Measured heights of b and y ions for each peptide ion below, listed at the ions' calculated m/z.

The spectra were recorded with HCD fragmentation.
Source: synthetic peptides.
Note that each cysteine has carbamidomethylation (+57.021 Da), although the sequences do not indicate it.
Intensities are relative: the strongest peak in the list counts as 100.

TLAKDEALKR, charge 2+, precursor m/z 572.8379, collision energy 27
#1 175.12 31 y1
#2 215.14 40 b2
#3 430.25 22 y7++
#4 465.77 100 y8++
#5 522.31 23 y9++
#6 529.30 18 b5
#7 616.38 23 y5
#8 658.34 10 b6
#9 731.40 46 y6
#10 859.50 30 y7
#11 930.54 46 y8
#12 970.56 12 b9

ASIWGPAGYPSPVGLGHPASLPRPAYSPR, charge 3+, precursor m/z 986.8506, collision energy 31
#1 159.08 1 b2
#2 175.12 1 y1
#3 272.17 1 y2
#4 458.24 2 b4
#5 515.26 2 b5
#6 656.36 5 y12++
#7 690.36 2 y6
#8 724.89 1 y13++
#9 753.40 5 y14++
#10 838.46 7 y16++
#11 887.99 1 y17++
#12 936.52 15 y18++
#13 980.03 5 y19++
#14 1028.56 100 y20++
#15 1110.09 10 y21++
#16 1138.60 19 y22++
#17 1174.12 6 y23++
#18 1222.65 24 y24++
#19 1251.16 27 y25++
#20 1311.72 2 y12
#21 1344.19 7 b27++
#22 1344.20 7 y26++

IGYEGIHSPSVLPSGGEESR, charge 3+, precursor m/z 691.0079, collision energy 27
#1 171.11 2 b2
#2 175.12 1 y1
#3 262.15 4 y2
#4 334.18 1 b3
#5 361.16 1 y7++
#6 391.19 2 y3
#7 409.69 85 y8++
#8 429.21 1 b8++
#9 463.22 2 b4
#10 466.23 12 y9++
#11 477.74 1 b9++
#12 520.24 1 y4
#13 520.24 1 b5
#14 521.25 7 b10++
#15 570.79 10 b11++
#16 577.26 3 y5
#17 607.80 1 y12++
#18 627.33 3 b12++
#19 633.32 1 b6
#20 634.28 12 y6
#21 651.32 1 y13++
#22 675.86 1 b13++
#23 719.37 1 b14++
#24 719.85 1 y14++
#25 721.31 17 y7
#26 747.88 1 b15++
#27 770.38 3 b7
#28 804.90 1 y16++
#29 818.36 100 y8
#30 857.42 6 b8
#31 869.42 2 y17++
#32 931.45 5 y9
#33 950.96 1 y18++
#34 979.47 5 y19++
#35 1030.52 1 y10
#36 1041.50 6 b10
#37 1140.57 24 b11
#38 1214.60 1 y12
#39 1253.65 18 b12

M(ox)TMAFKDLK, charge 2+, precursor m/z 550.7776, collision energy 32
#1 147.11 51 y1
#2 249.09 50 b2
#3 260.20 100 y2
#4 325.70 1 y5++
#5 361.22 2 y6++
#6 375.22 16 y3
#7 380.13 13 b3
#8 421.18 1 b7++
#9 426.74 6 y7++
#10 451.17 10 b4
#11 477.26 4 y8++
#12 503.32 14 y4
#13 598.24 2 b5
#14 650.39 24 y5
#15 721.42 47 y6
#16 726.33 1 b6
#17 841.36 29 b7
#18 852.46 51 y7
#19 953.51 17 y8

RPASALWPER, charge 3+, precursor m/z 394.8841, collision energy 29
#1 175.12 34 y1
#2 201.11 17 y3++
#3 254.16 1 b2
#4 294.15 1 y4++
#5 304.16 8 y2
#6 325.20 1 b3
#7 391.72 2 b7++
#8 401.21 100 y3
#9 412.23 5 b4
#10 483.27 44 b5
#11 587.29 25 y4
#12 596.35 66 b6
#13 700.38 3 y5
#14 782.43 3 b7

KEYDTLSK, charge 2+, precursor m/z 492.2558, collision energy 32
#1 147.11 100 y1
#2 234.14 68 y2
#3 258.14 19 b2
#4 347.23 11 y3
#5 421.21 5 b3
#6 448.28 22 y4
#7 536.24 12 b4
#8 563.30 10 y5
#9 637.28 9 b5
#10 726.37 61 y6
#11 750.37 9 b6
#12 837.40 21 b7
#13 855.41 79 y7

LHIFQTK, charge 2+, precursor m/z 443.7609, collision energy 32
#1 147.11 19 y1
#2 248.16 17 y2
#3 251.15 77 b2
#4 320.18 1 b5++
#5 364.23 16 b3
#6 376.22 9 y3
#7 387.22 100 y6++
#8 511.30 3 b4
#9 523.29 31 y4
#10 636.37 54 y5
#11 639.36 3 b5
#12 740.41 1 b6
#13 773.43 5 y6

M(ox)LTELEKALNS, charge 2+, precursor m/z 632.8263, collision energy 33
#1 106.05 5 y1
#2 220.09 33 y2
#3 261.13 100 b2
#4 333.18 4 y3
#5 362.17 27 b3
#6 387.72 1 y7++
#7 404.21 2 y4
#8 431.22 2 b7++
#9 466.74 6 b8++
#10 491.22 12 b4
#11 502.77 1 y9++
#12 523.28 1 b9++
#13 532.31 21 y5
#14 580.30 1 b10++
#15 604.30 6 b5
#16 661.35 17 y6
#17 733.34 5 b6
#18 774.44 16 y7
#19 861.44 3 b7
#20 903.48 12 y8
#21 932.48 12 b8
#22 1004.53 23 y9
#23 1045.56 6 b9
#24 1117.61 3 y10

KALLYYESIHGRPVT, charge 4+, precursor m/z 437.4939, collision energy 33
#1 110.07 29 H immonium
#2 120.07 23 y1
#3 200.14 7 b2
#4 313.22 49 b3
#5 316.19 6 y3
#6 333.69 74 y6++
#7 386.87 3 y10+++
#8 390.23 13 y7++
#9 425.90 1 b11+++
#10 426.31 100 b4
#11 433.75 37 y8++
#12 441.22 1 y11+++
#13 498.27 48 y9++
#14 529.31 70 y5
#15 540.29 2 y14+++
#16 579.80 74 y10++
#17 589.37 22 b5
#18 661.33 11 y11++
#19 666.37 60 y6
#20 779.45 9 y7
#21 866.48 21 y8
#22 995.53 7 y9